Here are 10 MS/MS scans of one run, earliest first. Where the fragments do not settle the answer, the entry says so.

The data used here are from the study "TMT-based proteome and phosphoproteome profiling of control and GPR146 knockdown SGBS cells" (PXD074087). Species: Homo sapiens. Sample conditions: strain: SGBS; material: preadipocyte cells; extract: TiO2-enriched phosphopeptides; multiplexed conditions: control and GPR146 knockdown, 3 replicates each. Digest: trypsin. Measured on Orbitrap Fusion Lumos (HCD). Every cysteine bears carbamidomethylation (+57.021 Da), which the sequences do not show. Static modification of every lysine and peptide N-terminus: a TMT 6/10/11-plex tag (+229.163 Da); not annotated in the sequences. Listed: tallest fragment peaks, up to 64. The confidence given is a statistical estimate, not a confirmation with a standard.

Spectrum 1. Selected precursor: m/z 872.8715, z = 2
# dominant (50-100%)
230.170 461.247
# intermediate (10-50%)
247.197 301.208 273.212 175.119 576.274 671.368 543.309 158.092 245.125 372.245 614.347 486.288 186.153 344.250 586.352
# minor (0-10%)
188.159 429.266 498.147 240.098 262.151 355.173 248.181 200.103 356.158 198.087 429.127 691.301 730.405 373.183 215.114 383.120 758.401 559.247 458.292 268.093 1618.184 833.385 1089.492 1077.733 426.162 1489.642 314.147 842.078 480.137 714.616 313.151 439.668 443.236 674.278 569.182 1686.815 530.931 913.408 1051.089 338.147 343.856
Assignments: 230.170 (whole tag) | 461.247 (y4) | 301.208 (b1) | 273.212 (a1) | 175.119 (y1) | 576.274 (y5) | 671.368 (b7) | 543.309 (b5) | 158.092 (y1-NH3) | 245.125 (y2-NH3) | 372.245 (b2) | 614.347 (b6) | 486.288 (b4) | 344.250 (a2) | 586.352 (a6) | 429.266 (b3) | 262.151 (y2) | 200.103 (AQ internal) | 691.301 (y6) | 730.405 (a8) | 373.183 (y3-NH3) | 758.401 (b8) | 559.247 (y5-NH3) | 458.292 (a4) | 443.236 (y4-H2O) | 674.278 (y6-NH3)
Potential peptides:
- AAGGGAGSS[Phospho]EDDAQSR (95%)
- AAGGGAGS[Phospho]SEDDAQSR (5%)
Calculated monoisotopic mass: 1743.7264 Da; Protein match: Golgi phosphoprotein 3 (GOLPH3, Q9H4A6); Residues the ladder does not order: S9-E10, A13-Q14

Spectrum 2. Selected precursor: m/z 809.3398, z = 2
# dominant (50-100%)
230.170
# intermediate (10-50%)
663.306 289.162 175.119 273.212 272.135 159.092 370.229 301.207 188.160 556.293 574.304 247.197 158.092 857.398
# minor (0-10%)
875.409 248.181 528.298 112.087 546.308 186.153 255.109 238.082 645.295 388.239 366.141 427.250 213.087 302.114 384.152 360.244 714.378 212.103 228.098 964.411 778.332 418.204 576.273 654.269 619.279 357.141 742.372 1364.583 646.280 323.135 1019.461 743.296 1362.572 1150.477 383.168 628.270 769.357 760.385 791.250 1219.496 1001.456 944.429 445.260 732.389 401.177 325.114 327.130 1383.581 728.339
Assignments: 230.170 (whole tag) | 663.306 (y6) | 289.162 (y2) | 175.119 (y1) | 273.212 (a1) | 272.135 (y2-NH3) | 159.092 (Imm-W) | 370.229 (b2-H3PO4) | 301.207 (b1) | 556.293 (b4-H3PO4) | 158.092 (y1-NH3) | 857.398 (b6-H3PO4) | 112.087 (Imm-R-NH3) | 645.295 (y6-H2O) | 427.250 (b3-H3PO4) | 302.114 (WD internal) | 964.411 (y8) | 778.332 (y7) | 418.204 (y3) | 576.273 (y5) | 654.269 (b4) | 742.372 (b5-H3PO4) | 646.280 (y6-NH3) | 1150.477 (y10) | 1219.496 (y11-H3PO4) | 1001.456 (b8-H3PO4) | 944.429 (b7-H3PO4) | 401.177 (y3-NH3)
Potential peptides:
- AS[Phospho]GEWDSGTENR (99%)
Calculated monoisotopic mass: 1616.6671 Da; Protein match: SH3 domain-containing protein 19 (SH3D19, Q5HYK7); Residues the ladder does not order: G3-E4, G8-T9

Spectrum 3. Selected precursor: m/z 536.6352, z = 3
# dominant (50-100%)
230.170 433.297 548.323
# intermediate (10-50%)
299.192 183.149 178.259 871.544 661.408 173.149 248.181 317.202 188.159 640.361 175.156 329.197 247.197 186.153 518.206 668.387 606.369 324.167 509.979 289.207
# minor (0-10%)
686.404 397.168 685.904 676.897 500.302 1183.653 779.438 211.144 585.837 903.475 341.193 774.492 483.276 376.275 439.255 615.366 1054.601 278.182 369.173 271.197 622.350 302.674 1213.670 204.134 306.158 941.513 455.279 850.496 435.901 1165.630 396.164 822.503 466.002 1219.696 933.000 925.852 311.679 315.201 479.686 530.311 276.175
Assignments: 230.170 (whole tag) | 433.297 (y2) | 548.323 (y3) | 871.544 (y6) | 661.408 (y4) | 606.369 (y9²⁺) | 397.168 (b1) | 341.193 (PSR internal) | 774.492 (y5) | 483.276 (b3-H3PO4) | 376.275 (y1) | 439.255 (PILD internal) | 369.173 (a1) | 530.311 (y3-H2O)
Potential peptides:
- S[Phospho]PSRPILDGK (98%)
Calculated monoisotopic mass: 1606.8850 Da; Protein match: Oligophrenin-1 (OPHN1, O60890); Residues the ladder does not order: P2-R4

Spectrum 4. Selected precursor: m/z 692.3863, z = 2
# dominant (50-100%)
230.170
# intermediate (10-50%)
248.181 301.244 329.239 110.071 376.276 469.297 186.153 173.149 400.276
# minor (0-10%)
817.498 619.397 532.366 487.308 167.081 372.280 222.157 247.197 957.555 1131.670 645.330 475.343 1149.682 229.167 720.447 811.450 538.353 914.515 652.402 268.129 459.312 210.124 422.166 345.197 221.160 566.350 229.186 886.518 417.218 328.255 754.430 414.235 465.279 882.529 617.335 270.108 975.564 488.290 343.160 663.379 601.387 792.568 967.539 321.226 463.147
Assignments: 230.170 (whole tag) | 301.244 (a1) | 329.239 (b1) | 376.276 (y1) | 469.297 (b3-H3PO4) | 400.276 (b2) | 817.498 (y6) | 619.397 (y4) | 532.366 (y3) | 372.280 (a2) | 957.555 (y8-H3PO4) | 475.343 (y2) | 720.447 (y5) | 811.450 (b7-H3PO4) | 566.350 (b4-H3PO4) | 886.518 (y7-H3PO4) | 754.430 (b6-H3PO4) | 343.160 (PTSG internal) | 601.387 (y4-H2O)
Potential peptides:
- VAS[Phospho]PTSGVK (99%)
Calculated monoisotopic mass: 1382.7576 Da; Protein match: Insulin receptor substrate 2 (IRS2, Q9Y4H2); Residues the ladder does not order: none

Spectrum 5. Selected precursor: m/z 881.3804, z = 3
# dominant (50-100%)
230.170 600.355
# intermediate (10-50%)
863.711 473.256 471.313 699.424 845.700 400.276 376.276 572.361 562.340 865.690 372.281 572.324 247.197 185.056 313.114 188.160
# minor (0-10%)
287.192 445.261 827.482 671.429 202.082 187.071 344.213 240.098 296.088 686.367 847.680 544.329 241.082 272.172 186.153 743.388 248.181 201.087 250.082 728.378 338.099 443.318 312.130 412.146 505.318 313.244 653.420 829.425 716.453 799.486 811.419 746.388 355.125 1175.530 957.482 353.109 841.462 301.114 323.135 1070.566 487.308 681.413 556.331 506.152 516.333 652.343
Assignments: 230.170 (whole tag) | 473.256 (b2) | 572.324 (b3) | 445.261 (a2) | 202.082 (y2-H3PO4) | 344.213 (b1) | 686.367 (b4) | 544.329 (a3) | 743.388 (b5) | 1175.530 (b9)
Potential peptides:
- NEVNGTSEDIKS[Phospho]EGDTQS[Phospho]N (40%)
- NEVNGTSEDIKSEGDT[Phospho]QS[Phospho]N (20%)
- NEVNGTS[Phospho]EDIKSEGDTQS[Phospho]N (5%)
- NEVNGT[Phospho]SEDIKSEGDTQS[Phospho]N (5%)
- something else (30%)

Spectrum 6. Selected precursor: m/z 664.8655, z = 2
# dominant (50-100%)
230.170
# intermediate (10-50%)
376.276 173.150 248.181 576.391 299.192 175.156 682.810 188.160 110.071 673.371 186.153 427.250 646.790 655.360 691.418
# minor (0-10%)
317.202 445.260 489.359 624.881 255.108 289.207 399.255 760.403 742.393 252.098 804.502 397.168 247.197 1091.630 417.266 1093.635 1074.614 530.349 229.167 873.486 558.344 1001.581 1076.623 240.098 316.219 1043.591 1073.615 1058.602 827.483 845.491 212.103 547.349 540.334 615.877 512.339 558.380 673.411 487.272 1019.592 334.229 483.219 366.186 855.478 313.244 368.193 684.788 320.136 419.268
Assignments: 230.170 (whole tag) | 376.276 (y1) | 576.391 (y3) | 427.250 (b2-H3PO4) | 655.360 (b4-H3PO4) | 691.418 (y4) | 489.359 (y2) | 742.393 (b5-H3PO4) | 804.502 (y5) | 397.168 (b1) | 540.334 (b3-H3PO4) | 615.877 (prec-H3PO4²⁺) | 558.380 (y3-H2O) | 673.411 (y4-H2O) | 855.478 (b6-H3PO4)
Potential peptides:
- S[Phospho]QLDSLK (99%)
Calculated monoisotopic mass: 1327.7154 Da; Protein match: Phosphatidate phosphatase LPIN1 (LPIN1, Q14693); Residues the ladder does not order: none

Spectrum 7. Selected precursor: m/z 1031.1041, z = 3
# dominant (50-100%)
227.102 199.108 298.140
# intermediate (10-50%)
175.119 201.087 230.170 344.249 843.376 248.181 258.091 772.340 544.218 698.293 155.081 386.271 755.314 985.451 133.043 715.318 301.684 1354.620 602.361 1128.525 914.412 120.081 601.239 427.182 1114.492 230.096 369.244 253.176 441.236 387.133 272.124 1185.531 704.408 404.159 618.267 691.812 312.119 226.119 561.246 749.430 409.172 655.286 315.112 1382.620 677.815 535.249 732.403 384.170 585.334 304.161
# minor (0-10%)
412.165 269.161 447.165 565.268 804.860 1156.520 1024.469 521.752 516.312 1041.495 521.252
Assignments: 227.102 (PE internal) | 199.108 (PE-CO internal) | 298.140 (PEA internal) | 175.119 (y1) | 201.087 (EA internal) | 230.170 (whole tag) | 843.376 (y8) | 258.091 (PC internal) | 772.340 (y7) | 544.218 (y4-NH3) | 698.293 (y6-NH3) | 155.081 (GP internal) | 386.271 (b1) | 755.314 (y7-NH3) | 985.451 (y10) | 133.043 (Imm-C(cam)) | 715.318 (y6) | 301.684 (b3-H3PO4²⁺) | 602.361 (b3-H3PO4) | 914.412 (y9) | 120.081 (Imm-F) | 601.239 (y5-NH3) | 427.182 (EPEA internal) | 1114.492 (y11) | 230.096 (PC-CO internal) | 387.133 (PCE internal) | 272.124 (y4-H2O²⁺) | 1185.531 (y12) | 618.267 (y5) | 691.812 (b9-H3PO4²⁺) | 226.119 (AGP internal) | 561.246 (y4) | 749.430 (b4-H3PO4) | 315.112 (GPC internal) | 1382.620 (b9-H3PO4) | 535.249 (b6-H3PO4²⁺) | 304.161 (y2) | 412.165 (PGPC internal) | 447.165 (y3-NH3) | 804.860 (b11-H3PO4²⁺) | 1156.520 (b7-H3PO4) | 516.312 (b2-NH3)
Potential peptides:
- RFS[Phospho]FCCSPEPEAEAEAAAGPGPCER (98%)
Calculated monoisotopic mass: 3090.2874 Da; Protein match: Sequestosome-1 (SQSTM1, Q13501); Residues the ladder does not order: F2-E13, P22-C23

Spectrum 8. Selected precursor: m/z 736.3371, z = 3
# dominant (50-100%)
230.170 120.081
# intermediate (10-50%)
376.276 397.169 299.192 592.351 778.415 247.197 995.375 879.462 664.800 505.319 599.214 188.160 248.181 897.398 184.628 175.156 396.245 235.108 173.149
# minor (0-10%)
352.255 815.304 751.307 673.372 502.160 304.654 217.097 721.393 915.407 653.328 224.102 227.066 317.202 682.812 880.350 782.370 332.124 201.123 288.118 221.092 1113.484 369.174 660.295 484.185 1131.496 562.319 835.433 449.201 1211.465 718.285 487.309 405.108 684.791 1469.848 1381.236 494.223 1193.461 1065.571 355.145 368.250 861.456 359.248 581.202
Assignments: 230.170 (whole tag) | 120.081 (Imm-F) | 376.276 (y1) | 397.169 (b1) | 592.351 (y3) | 778.415 (y5) | 995.375 (b6) | 879.462 (y6) | 505.319 (y2) | 599.214 (PPCED internal) | 897.398 (b6-H3PO4) | 396.245 (b2-H3PO4) | 235.108 (FS internal) | 751.307 (b4) | 502.160 (PCED internal) | 217.097 (FS-H2O internal) | 721.393 (y4) | 653.328 (b4-H3PO4) | 880.350 (b5) | 782.370 (b5-H3PO4) | 201.123 (VT internal) | 288.118 (TGE internal) | 369.174 (a1) | 484.185 (PPCE internal) | 1131.496 (b8-H3PO4) | 449.201 (DFSV internal) | 1211.465 (b8-H2O) | 487.309 (y2-H2O) | 405.108 (CED internal) | 494.223 (b2) | 1065.571 (y8) | 355.145 (PPC internal) | 861.456 (y6-H2O) | 359.248 (y1-NH3)
Potential peptides:
- S[Phospho]PPCEDFSVTGESEK (99%)
Calculated monoisotopic mass: 2205.9907 Da; Protein match: Microtubule-associated protein 1A (MAP1A, P78559); Residues the ladder does not order: P3-C4, S8-V9

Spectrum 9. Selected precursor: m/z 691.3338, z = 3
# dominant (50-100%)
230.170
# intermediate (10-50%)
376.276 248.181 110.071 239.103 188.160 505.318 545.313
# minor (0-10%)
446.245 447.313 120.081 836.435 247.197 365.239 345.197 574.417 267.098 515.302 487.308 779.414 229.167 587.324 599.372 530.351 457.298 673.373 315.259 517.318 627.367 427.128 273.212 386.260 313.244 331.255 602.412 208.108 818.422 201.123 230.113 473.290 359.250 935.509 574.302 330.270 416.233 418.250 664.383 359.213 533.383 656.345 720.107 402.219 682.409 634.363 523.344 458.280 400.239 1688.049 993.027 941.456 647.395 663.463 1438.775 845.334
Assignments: 230.170 (whole tag) | 376.276 (y1) | 545.313 (b3) | 446.245 (b2) | 447.313 (y2) | 120.081 (Imm-F) | 836.435 (b6) | 345.197 (b1) | 779.414 (b5) | 530.351 (y3-CH4SO) | 517.318 (a3) | 818.422 (b6-H2O) | 230.113 (TGA internal) | 359.250 (y1-NH3) | 935.509 (b7) | 418.250 (a2)
Potential peptides:
- DTVFSGVTGAM[Oxidation]S[Phospho]M[Oxidation]AK (55%)
- DTVFSGVT[Phospho]GAM[Oxidation]SM[Oxidation]AK (40%)
Protein match: Perilipin-4 (PLIN4, Q96Q06)

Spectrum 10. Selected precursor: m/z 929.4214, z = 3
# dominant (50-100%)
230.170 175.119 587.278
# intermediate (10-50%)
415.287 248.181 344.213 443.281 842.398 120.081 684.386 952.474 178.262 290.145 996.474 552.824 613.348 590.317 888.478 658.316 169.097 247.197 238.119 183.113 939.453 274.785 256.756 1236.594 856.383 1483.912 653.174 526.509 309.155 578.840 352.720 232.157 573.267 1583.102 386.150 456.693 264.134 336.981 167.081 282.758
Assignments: 230.170 (whole tag) | 175.119 (y1) | 587.278 (y5) | 415.287 (a2) | 344.213 (b1) | 443.281 (b2) | 842.398 (y8) | 120.081 (Imm-F) | 684.386 (b5-CH4SO) | 952.474 (b7) | 290.145 (y2) | 996.474 (y10) | 613.348 (b4-CH4SO) | 590.317 (b3) | 888.478 (b7-CH4SO) | 658.316 (y6) | 169.097 (AP internal) | 939.453 (y9)
Potential peptides:
- NVM[Oxidation]SAFGLTDDQVS[Phospho]GPPSAPAEDR (40%)
- NVM[Oxidation]S[Phospho]AFGLTDDQVSGPPSAPAEDR (35%)
- NVM[Oxidation]SAFGLT[Phospho]DDQVSGPPSAPAEDR (10%)
Protein match: Protein TFG (TFG, Q92734)